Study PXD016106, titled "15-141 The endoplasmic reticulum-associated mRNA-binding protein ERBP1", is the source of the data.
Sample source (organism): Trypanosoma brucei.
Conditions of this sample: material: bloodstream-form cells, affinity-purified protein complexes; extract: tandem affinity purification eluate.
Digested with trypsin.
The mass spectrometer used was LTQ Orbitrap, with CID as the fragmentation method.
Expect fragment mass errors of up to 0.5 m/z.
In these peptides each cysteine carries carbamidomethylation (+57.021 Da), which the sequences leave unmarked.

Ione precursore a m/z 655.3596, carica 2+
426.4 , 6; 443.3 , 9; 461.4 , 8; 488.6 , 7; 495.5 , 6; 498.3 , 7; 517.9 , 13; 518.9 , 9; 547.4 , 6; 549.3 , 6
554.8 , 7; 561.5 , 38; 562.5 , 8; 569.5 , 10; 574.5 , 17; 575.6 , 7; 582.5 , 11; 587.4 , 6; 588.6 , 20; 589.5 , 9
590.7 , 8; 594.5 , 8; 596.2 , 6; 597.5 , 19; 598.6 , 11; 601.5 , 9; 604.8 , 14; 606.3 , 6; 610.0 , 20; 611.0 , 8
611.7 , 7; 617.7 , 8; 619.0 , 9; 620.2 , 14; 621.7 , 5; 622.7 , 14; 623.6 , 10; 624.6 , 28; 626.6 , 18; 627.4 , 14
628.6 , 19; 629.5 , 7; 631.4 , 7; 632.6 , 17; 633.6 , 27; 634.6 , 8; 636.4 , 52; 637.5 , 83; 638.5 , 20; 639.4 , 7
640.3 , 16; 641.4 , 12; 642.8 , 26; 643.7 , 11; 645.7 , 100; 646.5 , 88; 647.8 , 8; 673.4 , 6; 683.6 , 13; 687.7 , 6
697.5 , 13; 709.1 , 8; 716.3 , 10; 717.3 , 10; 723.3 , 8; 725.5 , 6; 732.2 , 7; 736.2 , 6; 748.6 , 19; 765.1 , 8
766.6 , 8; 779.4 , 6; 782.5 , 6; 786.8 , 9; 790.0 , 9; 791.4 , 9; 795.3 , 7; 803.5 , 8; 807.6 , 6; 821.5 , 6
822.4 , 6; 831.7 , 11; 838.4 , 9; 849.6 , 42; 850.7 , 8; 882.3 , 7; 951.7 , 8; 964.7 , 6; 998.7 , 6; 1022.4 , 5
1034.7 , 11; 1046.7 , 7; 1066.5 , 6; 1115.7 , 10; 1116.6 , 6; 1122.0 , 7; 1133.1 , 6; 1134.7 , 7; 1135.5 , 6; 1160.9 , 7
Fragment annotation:
b5-H2O: 443.3
y9^2: 517.9
y10^2: 561.5
y5: 601.5
y11^2: 604.8
y6: 748.6
y7: 849.6
y7 13C: 850.7
b9: 951.7
b10: 1022.4
y9: 1034.7
Matches:
#1 TSSGKTFLEALR	confident
Modifications: none | Formula: C57H96N16O19 | Theoretical neutral mass: 1308.7038 Da | Backbone bonds with an ion: 8 of 11 | Protein match: Uncharacterized protein (Tb11.02.4300, Q385C5) | Neutral mass: 1308.705 Da | Order not fixed by the main ion series: G4-K5, L8-E9, L11-R12